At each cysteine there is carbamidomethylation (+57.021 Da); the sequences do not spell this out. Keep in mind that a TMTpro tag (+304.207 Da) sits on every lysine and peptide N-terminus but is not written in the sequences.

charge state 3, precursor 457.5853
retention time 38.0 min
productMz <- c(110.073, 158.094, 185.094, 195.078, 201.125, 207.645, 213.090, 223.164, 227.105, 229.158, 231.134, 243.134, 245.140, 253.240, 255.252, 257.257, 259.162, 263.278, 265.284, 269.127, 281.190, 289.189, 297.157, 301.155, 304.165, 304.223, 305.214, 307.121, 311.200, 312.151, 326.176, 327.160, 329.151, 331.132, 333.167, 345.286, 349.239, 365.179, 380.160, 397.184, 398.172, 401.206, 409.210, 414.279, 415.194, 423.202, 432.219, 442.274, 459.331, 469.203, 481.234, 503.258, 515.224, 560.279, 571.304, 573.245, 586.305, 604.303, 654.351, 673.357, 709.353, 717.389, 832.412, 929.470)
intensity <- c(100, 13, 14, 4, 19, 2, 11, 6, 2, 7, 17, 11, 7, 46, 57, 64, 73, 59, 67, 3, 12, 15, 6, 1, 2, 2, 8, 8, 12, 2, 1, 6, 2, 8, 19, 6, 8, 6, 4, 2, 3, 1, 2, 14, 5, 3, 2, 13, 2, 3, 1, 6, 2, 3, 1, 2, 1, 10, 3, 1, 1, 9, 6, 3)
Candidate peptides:
1. HPDITAQER	very high
PTMs: only the fixed ones
Calculated monoisotopic mass: 1369.7275 Da
Precursor error: +4.8 ppm
Explained intensity: 24%
Bonds covered: 7 of 8
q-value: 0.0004
Organism: Cricetulus griseus
Stretches of unproven order: E8-R9
Assigned peaks: 110.073 = imm H; 414.279 = a1+; 442.274 = b1+; 158.094 = y1-NH3+; 604.303 = y5+; 717.389 = y6+; 305.214 = cleaved tag; 832.412 = y7+; 503.258 = y4+; 415.194 = y3-NH3+; 654.351 = b3+; 929.470 = y8+; 432.219 = y3+; 304.165 = y2+; 586.305 = y5-H2O+; 401.206 = internal DITA

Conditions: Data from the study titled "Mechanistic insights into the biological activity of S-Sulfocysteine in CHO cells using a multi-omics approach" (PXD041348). In terms of species, the sample is from Cricetulus griseus. Conditions of this sample: run type: fraction series; strain: CHO-K1 GS; material: cells; extract: tryptic peptides, high pH reversed-phase fraction; fraction: fraction 1. Enzyme: trypsin. Spectra were acquired on timsTOF Pro.